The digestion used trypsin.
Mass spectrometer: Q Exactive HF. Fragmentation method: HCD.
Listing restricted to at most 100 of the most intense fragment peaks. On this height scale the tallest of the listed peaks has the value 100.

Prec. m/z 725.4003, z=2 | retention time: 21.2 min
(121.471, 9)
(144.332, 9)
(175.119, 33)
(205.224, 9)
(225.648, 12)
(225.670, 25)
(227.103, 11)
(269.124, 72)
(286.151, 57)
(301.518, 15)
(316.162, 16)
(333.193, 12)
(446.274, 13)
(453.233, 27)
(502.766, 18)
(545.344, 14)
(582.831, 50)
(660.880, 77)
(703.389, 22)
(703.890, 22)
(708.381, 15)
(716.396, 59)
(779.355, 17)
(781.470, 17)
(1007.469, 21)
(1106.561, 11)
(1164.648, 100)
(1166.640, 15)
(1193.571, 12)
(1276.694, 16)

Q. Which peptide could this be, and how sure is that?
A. ERPGTQHVVITGR
Probability: 0.99
Alternative assignments: none found

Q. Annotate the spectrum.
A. 175.119 -> y1 | 269.124 -> b2-NH3 | 286.151 -> b2 | 316.162 -> y3-NH3 | 333.193 -> y3 | 446.274 -> y4 | 453.233 -> b8²⁺ | 502.766 -> b9²⁺ | 545.344 -> y5 | 582.831 -> y11²⁺ | 660.880 -> y12²⁺ | 716.396 -> precursor-H2O²⁺ | 781.470 -> y7 | 1164.648 -> y11

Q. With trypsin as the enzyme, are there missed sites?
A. Missed sites: 0.

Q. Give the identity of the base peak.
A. The peak at m/z 1164.648 belongs to y11, i.e. the last 11 residues (PGTQHVVITGR), charge 1+.

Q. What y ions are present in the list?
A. y1, y3, y4, y5, y7, y11 and y12.

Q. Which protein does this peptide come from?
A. Cob(I)yrinic acid a,c-diamide adenosyltransferase (cobO, A0ABY6I384), residues 155 to 167.